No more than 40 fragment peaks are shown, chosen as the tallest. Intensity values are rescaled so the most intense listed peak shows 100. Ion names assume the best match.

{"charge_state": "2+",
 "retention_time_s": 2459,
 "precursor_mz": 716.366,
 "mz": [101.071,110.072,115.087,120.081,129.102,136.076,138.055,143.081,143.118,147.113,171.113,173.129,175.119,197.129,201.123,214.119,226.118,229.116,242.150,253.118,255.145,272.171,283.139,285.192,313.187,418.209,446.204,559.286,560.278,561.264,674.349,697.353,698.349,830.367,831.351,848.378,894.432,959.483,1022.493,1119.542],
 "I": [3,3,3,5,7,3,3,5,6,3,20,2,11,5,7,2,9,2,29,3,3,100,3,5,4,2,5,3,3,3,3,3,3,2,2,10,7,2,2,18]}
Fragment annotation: 175.119: y1; 272.171: y2; 561.264: y5; 674.349: y6; 894.432: y8; 1022.493: y9; 1119.542: y10; 560.278: y10++; 171.113: b2; 242.150: b3; 313.187: b4; 255.145: y2-NH3; 143.118: a2; 285.192: a4; 115.087: internal AA-CO; 143.081: internal AA; 173.129: internal IS-CO; 201.123: internal IS; 214.119: internal AAA; 226.118: internal PQ; 283.139: internal PQG; 446.204: internal PQGY; 559.286: internal PQGYI; 101.071: Imm-Q; 136.076: Imm-Y
Top hit: VAAAPQGYISSDPR (near certain)
Mods: none; Molecular formula: C62H98N18O21; Calculated mass: 1430.7154 Da; Share of listed intensity explained: 83%; Bonds covered: 9 of 13; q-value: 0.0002

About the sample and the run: This sample is of Drosophila melanogaster origin. The proteins were cleaved with trypsin. Tandem mass spectra were obtained on Q Exactive by means of HCD fragmentation.